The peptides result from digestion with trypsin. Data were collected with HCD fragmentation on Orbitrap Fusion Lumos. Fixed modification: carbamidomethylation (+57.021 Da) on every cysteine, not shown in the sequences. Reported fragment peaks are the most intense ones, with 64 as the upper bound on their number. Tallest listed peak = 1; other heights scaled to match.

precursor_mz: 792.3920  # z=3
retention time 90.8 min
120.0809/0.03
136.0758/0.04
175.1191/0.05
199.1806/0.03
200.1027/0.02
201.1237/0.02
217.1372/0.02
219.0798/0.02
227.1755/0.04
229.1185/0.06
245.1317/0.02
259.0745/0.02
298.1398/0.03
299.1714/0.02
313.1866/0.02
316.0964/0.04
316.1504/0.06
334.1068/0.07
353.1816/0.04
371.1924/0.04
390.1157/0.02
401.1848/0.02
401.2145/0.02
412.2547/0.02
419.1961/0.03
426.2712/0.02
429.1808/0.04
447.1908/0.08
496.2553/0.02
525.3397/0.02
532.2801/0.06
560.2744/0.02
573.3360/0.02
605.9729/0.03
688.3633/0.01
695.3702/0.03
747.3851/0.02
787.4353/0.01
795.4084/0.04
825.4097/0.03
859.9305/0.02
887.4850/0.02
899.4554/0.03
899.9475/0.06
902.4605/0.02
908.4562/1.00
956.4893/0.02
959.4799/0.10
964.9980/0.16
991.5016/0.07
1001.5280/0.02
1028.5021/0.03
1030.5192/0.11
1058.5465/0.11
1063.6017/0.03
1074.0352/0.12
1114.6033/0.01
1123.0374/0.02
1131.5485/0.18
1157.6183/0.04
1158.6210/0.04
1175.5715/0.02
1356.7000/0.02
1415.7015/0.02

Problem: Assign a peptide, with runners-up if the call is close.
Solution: LN[Deamidated]SMLPEAERLEPFSMKPER, probability 99%

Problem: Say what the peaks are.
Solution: 908.4562 [y15 2+] | 1131.5485 [y19 2+] | 964.9980 [y16 2+] | 1074.0352 [y18 2+] | 1030.5192 [y17 2+] | 447.1908 [b4] | 991.5016 [y8] | 334.1068 [internal N[Deamidated]SM] | 316.1504 [b3] | 229.1185 [b2] | 899.9475 [y15-NH3 2+] | 532.2801 [a5] | 175.1191 [y1] | 429.1808 [b4-H2O] | 795.4084 [y13 2+] | 316.0964 [internal N[Deamidated]SM-H2O] | 298.1398 [b3-H2O] | 695.3702 [y11 2+] | 899.4554 [y15-H2O 2+] | 120.0809 [imm(F)] | 419.1961 [a4] | 859.9305 [y14 2+] | 401.2145 [y3] | 496.2553 [y8 2+] | 956.4893 [y16-NH3 2+] | 201.1237 [a2] | 219.0798 [internal SM] | 560.2744 [b5] | 1123.0374 [y19-NH3 2+] | 217.1372 [internal ML-CO] | 747.3851 [y6] | 245.1317 [internal ML]

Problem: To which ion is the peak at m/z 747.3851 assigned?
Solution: The m/z 747.3851 peak is y6, meaning the last 6 residues (SMKPER), charge 1+.

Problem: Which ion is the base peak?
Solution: Identity of m/z 908.4562: y15 2+ - the last 15 residues (PEAERLEPFSMKPER), charge 2+.

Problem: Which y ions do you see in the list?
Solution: y1, y3, y6, y8, y11, y13, y14, y15, y16, y17, y18 and y19.